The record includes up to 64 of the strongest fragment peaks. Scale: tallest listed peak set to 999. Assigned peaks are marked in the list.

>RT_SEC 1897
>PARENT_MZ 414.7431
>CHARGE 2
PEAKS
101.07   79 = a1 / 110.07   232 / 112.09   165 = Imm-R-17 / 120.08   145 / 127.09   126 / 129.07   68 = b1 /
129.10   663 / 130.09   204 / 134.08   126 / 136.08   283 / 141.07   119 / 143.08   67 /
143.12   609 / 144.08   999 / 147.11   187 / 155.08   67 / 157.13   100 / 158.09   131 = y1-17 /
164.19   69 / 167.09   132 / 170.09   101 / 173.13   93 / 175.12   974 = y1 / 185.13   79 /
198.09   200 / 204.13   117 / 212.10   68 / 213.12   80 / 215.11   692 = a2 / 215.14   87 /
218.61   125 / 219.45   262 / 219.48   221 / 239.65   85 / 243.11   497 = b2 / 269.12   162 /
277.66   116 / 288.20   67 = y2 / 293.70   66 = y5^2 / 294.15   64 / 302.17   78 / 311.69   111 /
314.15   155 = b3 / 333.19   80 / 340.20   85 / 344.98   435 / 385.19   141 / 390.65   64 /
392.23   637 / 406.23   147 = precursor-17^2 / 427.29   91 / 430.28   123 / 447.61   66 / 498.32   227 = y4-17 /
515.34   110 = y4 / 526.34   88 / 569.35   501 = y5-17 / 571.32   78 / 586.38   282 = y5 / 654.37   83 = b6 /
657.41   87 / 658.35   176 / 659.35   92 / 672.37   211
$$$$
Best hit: (cam)-ANARALR (likely)
Precursor neutral mass: 827.472 Da

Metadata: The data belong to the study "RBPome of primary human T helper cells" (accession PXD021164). This one is from Homo sapiens. Experimental condition: material: CD4+ T helper cells (TH0 culture); treatment: UV crosslinking; extract: oligo-dT RNA interactome capture eluate, RNase treated. Protease: trypsin. Spectra were acquired by HCD fragmentation; the instrument was Q Exactive HF.